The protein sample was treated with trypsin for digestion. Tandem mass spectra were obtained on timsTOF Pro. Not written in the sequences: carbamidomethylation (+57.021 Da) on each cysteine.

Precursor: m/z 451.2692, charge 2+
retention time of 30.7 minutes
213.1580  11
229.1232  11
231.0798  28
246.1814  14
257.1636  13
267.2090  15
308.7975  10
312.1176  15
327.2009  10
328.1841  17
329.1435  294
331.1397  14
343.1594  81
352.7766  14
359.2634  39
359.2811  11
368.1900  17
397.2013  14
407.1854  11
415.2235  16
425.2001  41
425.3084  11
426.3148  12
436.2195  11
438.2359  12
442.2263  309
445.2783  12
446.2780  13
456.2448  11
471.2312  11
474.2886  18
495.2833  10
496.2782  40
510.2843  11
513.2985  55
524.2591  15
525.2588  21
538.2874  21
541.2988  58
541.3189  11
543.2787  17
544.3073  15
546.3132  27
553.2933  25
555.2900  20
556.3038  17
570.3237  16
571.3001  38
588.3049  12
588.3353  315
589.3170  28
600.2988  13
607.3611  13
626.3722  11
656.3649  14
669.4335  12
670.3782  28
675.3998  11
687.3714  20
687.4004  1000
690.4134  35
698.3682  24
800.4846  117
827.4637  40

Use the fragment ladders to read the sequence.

The precursor sits at m/z 451.2692 with charge 2+, so the neutral mass is 900.524 Da.

Beginning at water plus a proton (19.018), read the y ions from the C-terminus:
y2 246.1814: +227.1636 = a gap, perhaps K + V
y3 359.2634: +113.0820 = L/I
y4 474.2886: +115.0252 = D
y5 588.3353: +114.0467 = N
y6 687.4004: +99.0651 = V
y7 800.4846: +113.0842 = L/I
From: last y ion; to: whole peptide (MH+); difference: 101.05 = T

Series: b; read from: N-terminus; start: a proton (1.007):
b(n) 543.2787: +542.2714 = a gap of unknown composition
b(n) 656.3649: +113.0862 = L/I
From the final b ion to the full peptide (MH+, water subtracted): 227.16 = a gap, perhaps A + R, or K + V

Combined: TLVNDL<gap 227.1636>. These steps give only the mass of each gap. L is written for L/I.

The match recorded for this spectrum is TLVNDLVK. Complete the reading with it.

227.1636 = VK (calculated 227.163)
Calculated mass 900.528 Da; observed 900.524 Da.

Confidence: 0.99
What each peak is:
ion	m/z
int. LV	213.1580
y2	246.1814
int. LVN	327.2009
int. DLV	328.1841
int. VND	329.1435
int. NDL	343.1594
y3	359.2634
int. LVND	442.2263
y4	474.2886
b5-H2O	525.2588
b5	543.2787
y5-H2O	570.3237
y5-NH3	571.3001
y5	588.3353
b6	656.3649
y6-NH3	670.3782
y6	687.4004
y7	800.4846